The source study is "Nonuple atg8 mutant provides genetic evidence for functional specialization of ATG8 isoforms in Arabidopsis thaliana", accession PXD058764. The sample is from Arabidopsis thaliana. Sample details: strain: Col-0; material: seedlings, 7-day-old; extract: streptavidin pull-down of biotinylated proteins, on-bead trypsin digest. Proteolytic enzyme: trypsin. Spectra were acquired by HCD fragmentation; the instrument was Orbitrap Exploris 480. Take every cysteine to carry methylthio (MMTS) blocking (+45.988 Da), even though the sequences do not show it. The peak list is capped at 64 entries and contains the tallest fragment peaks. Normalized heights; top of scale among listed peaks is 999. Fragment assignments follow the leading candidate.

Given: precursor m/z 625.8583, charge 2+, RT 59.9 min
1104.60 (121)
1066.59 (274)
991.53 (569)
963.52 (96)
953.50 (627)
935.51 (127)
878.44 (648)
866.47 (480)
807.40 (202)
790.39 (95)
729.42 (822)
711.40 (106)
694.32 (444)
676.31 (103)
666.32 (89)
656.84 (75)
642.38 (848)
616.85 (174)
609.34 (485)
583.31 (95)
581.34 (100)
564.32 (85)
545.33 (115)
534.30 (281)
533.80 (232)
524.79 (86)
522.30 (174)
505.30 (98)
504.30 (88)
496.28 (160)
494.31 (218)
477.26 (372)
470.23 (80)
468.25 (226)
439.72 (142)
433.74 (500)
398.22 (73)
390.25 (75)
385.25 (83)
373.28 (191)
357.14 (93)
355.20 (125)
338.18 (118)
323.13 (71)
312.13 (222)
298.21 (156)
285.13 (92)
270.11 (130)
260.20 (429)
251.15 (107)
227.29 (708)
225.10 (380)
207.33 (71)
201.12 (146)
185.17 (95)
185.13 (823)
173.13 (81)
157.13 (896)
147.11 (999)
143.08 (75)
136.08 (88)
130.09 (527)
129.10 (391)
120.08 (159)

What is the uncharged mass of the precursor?
Mass (neutral) 1249.702 Da, computed as (m/z − 1.00728) × 2.

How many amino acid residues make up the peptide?
12 amino acid residues.

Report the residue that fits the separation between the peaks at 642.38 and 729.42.
The residue matching the gap of 87.04 is serine (S), residue mass 87.03.

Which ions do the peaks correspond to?
  147.11 y1 +K
  260.20 y2 +I
  373.28 y3 +I
  545.33 y5 +GD
  642.38 y6 +P
  729.42 y7 +S
  866.47 y8 +H
  433.74 y8^2
  953.50 y9 +S
  477.26 y9^2
  1066.59 y10 +I
  533.80 y10^2
  185.13 b2 +AL
  298.21 b3 +I
  385.25 b4 +S
  522.30 b5 +H
  609.34 b6 +S
  878.44 b9 +PGD
  439.72 b9^2
  991.53 b10 +I
  1104.60 b11 +I
  129.10 y1-H2O
  130.09 y1-NH3
  711.40 y7-H2O
  468.25 y9-H2O^2
  524.79 y10-H2O^2
  581.34 y11-H2O^2
  504.30 b5-H2O
  157.13 a2
  494.31 a5
  616.85 parent-H2O^2
  173.13 int IS-CO
  201.12 int IS
  225.10 int SH
  270.11 int PGD
  312.13 int SHS
  338.18 int ISH
  357.14 int SPGD
  496.28 int PGDII
  534.30 y10^2 isotope

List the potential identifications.
#1 ALISHSPGDIIK (confidence 0.99)

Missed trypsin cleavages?
None present.

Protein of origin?
Lipoamide acyltransferase component of branched-chain alpha-keto acid dehydrogenase complex, mitochondrial (BCE2, Q9M7Z1), residues 130 to 141 (shared; other genes: 2).